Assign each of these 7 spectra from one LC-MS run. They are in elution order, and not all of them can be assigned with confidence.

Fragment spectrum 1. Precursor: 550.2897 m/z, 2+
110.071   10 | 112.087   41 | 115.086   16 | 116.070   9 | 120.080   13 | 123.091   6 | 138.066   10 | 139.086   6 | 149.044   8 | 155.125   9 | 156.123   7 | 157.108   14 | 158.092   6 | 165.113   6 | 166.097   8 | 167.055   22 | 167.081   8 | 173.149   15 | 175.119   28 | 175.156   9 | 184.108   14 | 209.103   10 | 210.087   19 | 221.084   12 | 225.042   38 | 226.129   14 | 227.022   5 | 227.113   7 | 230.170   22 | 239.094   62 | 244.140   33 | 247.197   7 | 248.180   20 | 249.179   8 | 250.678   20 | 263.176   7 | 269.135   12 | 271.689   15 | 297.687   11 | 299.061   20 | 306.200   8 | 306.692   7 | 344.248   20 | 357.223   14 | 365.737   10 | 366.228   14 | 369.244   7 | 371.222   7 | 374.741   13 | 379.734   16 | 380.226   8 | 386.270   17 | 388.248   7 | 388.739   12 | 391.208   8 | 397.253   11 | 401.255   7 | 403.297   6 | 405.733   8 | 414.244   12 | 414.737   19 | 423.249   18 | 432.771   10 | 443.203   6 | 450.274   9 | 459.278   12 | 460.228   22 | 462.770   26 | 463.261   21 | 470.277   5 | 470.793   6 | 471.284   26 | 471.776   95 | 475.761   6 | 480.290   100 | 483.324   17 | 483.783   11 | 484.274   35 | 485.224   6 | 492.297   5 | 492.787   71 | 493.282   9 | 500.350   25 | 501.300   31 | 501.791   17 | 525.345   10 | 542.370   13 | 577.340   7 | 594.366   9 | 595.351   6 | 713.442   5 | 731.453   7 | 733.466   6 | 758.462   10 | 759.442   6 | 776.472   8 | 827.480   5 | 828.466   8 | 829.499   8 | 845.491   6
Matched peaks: none made
Likeliest peptide: no confident match

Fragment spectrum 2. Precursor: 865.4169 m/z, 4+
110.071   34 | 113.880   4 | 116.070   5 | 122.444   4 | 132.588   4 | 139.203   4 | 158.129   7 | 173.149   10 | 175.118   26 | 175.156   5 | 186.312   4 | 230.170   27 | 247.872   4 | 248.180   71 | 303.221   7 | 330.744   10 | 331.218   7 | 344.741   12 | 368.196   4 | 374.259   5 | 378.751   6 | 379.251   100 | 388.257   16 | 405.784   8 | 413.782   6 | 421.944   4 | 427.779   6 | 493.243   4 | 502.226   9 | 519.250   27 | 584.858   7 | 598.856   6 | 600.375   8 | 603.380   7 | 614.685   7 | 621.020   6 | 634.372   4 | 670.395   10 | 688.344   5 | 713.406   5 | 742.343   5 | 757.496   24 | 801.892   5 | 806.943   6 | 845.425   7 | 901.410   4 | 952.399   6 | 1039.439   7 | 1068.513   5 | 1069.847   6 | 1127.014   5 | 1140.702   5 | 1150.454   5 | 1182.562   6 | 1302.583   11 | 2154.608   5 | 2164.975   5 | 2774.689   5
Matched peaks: none made
Likeliest peptide: unassigned

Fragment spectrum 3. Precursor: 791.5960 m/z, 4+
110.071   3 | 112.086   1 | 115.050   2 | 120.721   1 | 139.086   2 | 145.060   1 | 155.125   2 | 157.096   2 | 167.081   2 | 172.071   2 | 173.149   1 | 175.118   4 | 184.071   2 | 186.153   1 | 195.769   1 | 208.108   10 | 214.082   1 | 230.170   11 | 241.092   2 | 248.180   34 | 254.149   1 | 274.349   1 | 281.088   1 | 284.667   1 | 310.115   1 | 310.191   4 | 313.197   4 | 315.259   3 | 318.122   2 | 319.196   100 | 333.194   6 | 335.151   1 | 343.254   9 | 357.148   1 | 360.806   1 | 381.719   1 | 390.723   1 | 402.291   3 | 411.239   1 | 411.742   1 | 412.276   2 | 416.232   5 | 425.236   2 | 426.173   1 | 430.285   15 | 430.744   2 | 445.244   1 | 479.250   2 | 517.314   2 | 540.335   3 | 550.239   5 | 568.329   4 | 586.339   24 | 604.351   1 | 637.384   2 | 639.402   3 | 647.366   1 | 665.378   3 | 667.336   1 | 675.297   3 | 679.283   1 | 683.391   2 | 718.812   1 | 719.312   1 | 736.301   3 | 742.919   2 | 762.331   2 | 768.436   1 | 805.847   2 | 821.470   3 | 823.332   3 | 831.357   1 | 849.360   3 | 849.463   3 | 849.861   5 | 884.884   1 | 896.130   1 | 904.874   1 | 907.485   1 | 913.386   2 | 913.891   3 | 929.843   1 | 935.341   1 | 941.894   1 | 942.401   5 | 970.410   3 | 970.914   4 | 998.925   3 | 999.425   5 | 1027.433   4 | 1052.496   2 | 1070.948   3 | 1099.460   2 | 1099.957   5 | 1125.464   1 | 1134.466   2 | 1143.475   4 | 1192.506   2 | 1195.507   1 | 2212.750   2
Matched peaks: none made
Likeliest peptide: not identified

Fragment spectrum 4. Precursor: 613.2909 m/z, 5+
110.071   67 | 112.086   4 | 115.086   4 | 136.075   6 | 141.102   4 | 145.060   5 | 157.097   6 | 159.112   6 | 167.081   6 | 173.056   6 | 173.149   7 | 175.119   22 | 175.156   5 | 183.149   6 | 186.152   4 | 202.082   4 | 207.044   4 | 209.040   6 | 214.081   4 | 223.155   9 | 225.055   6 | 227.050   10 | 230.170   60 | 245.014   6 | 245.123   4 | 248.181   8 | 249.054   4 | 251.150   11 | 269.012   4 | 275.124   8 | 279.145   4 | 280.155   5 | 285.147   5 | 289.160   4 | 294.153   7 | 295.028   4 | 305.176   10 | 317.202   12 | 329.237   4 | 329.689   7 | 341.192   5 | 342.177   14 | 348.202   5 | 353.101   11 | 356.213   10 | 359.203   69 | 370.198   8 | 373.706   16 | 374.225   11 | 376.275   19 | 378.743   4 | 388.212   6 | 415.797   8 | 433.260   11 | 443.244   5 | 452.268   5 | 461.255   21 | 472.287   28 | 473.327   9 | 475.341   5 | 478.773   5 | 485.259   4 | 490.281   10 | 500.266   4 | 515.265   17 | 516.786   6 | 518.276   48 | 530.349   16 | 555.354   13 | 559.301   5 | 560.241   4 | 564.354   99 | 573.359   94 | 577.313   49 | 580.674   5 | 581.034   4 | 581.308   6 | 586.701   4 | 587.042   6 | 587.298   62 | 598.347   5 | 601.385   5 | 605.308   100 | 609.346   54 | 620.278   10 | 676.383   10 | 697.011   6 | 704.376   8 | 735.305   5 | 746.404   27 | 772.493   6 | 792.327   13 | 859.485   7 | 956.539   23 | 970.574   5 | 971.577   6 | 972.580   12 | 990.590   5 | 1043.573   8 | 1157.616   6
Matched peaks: none made
Likeliest peptide: none found

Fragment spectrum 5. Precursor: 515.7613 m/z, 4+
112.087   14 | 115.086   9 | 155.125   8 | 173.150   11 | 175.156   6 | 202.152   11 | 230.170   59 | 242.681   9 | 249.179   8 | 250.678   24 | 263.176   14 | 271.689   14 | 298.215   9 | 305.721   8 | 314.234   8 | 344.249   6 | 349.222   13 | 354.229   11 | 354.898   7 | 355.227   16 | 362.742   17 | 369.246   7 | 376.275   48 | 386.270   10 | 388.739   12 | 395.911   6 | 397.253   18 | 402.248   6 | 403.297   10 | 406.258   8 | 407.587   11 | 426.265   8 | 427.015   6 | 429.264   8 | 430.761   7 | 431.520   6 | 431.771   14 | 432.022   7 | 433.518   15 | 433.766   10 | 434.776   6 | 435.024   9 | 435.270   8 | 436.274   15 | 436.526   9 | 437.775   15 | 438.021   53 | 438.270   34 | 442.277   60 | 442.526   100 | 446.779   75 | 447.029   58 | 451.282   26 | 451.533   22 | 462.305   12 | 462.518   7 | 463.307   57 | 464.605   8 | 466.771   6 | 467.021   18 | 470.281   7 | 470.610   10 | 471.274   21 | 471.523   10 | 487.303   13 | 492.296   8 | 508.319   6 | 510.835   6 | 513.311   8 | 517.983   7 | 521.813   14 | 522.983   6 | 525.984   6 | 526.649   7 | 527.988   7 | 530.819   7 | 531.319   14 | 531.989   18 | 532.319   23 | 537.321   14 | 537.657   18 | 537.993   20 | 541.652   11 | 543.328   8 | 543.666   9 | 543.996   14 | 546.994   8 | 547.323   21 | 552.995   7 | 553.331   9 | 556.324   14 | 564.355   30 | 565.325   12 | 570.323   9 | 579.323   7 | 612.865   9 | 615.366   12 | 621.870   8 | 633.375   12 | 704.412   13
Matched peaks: none made
Likeliest peptide: none found

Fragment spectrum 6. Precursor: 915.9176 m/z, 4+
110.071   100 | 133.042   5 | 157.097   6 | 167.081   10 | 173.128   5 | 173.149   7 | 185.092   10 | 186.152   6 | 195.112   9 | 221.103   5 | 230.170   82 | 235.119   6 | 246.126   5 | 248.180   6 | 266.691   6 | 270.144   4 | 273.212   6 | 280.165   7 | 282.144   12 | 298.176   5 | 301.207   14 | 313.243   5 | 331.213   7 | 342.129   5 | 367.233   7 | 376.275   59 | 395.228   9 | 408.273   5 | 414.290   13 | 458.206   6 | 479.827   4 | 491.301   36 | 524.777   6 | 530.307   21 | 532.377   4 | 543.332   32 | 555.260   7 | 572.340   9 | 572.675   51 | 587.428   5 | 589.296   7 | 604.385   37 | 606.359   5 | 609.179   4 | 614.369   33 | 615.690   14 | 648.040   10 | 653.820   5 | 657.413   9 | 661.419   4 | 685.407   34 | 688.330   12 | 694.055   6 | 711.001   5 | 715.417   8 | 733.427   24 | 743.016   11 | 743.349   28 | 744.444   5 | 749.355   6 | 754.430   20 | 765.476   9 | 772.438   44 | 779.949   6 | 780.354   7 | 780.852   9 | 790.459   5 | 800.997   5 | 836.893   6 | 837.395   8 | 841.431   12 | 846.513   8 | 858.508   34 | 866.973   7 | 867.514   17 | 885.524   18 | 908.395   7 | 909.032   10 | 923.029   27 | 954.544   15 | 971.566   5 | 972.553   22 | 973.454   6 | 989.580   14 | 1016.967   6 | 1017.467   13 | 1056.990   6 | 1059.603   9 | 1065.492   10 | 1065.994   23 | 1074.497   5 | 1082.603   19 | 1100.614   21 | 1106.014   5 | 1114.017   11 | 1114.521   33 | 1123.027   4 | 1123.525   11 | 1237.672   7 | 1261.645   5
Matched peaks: none made
Likeliest peptide: no peptide assigned

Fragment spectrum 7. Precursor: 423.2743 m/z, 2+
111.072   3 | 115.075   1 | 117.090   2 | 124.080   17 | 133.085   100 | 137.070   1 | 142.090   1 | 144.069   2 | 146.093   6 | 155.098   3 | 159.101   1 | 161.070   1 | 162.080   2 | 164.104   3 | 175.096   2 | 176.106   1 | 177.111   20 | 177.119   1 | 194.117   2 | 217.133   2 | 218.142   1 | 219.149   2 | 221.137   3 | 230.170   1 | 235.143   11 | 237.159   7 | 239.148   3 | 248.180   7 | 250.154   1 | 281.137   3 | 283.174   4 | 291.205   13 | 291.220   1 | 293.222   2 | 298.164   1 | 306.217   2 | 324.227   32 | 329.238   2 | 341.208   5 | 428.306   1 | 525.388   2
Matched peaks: none made
Likeliest peptide: no reliable match

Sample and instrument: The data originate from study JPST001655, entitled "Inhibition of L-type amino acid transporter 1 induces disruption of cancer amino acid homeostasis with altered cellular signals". The sample was obtained from Homo sapiens. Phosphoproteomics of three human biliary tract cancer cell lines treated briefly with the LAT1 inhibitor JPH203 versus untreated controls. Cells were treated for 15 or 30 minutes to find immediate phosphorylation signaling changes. Experimental condition: material: biliary tract cancer cells; strain: KKU-100; time: 15 min; extract: Fe(III)-IMAC phosphopeptide enrichment. The sample was digested using trypsin. Note that the instrument was Q Exactive.